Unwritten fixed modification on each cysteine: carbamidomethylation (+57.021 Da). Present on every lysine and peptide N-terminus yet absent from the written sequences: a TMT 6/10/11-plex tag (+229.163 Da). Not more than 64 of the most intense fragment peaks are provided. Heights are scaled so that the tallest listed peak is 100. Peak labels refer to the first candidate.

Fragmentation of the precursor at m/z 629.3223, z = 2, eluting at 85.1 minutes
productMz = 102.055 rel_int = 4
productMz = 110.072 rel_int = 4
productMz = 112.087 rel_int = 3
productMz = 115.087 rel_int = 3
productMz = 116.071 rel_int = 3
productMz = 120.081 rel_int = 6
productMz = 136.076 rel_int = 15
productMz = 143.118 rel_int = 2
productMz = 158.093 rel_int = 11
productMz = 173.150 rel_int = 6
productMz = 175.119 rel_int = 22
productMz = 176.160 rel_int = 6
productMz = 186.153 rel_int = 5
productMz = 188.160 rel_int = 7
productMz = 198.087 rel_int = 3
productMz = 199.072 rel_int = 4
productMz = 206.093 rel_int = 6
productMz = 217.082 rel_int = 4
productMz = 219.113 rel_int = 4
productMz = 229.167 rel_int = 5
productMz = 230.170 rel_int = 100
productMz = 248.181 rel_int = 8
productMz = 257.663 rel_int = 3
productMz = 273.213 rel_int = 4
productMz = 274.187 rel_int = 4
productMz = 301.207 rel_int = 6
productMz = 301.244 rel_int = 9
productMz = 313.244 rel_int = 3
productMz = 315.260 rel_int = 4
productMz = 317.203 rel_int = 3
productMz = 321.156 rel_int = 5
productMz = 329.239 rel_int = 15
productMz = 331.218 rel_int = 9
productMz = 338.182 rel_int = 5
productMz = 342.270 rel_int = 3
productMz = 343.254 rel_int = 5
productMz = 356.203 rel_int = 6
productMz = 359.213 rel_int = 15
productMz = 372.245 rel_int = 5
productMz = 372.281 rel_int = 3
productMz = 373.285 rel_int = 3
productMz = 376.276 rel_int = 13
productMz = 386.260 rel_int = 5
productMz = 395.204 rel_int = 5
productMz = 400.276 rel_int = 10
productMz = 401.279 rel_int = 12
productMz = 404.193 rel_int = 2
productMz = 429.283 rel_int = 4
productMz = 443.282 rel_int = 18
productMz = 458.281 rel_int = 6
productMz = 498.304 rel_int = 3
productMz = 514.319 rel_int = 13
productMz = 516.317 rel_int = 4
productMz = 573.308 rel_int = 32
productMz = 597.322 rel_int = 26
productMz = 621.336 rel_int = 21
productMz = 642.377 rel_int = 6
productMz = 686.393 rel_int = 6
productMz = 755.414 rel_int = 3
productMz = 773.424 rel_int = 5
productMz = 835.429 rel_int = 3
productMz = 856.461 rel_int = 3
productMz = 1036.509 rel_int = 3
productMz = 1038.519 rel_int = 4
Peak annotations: 175.119 is y1, 338.182 is y2, 359.213 is b1, 458.281 is b2, 573.308 is b3, 686.393 is b4, 773.424 is b5, 158.093 is y1-NH3, 321.156 is y2-NH3, 621.336 is y5-CH4SO, 835.429 is y7-CH4SO, 755.414 is b5-H2O, 856.461 is b6-CH4SO, 331.218 is a1, 597.322 is p-CH4SO^2+, 102.055 is immonium E, 112.087 is immonium R-NH3, 136.076 is immonium Y, 230.170 is tag ion
Peptide call: EVDLSM[+15.9949]YR [confident]
Modified residues: oxidation on M6 | Calculated mass: 1256.6274 Da | Precursor error: +2.1 ppm | Bonds covered: 7 of 7 | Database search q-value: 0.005 | From protein: Tr-type G domain-containing protein (EHUX00137_LOCUS10795, A0A7S3RYX1) | Species: Emiliania huxleyi | Observed mass: 1256.630 Da | Residues whose order the peaks leave open: none

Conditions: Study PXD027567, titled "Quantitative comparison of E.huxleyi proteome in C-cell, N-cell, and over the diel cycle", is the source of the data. Sample from Emiliania huxleyi. Cleavage enzyme: trypsin. The instrument was Q Exactive HF, and the fragmentation method was HCD.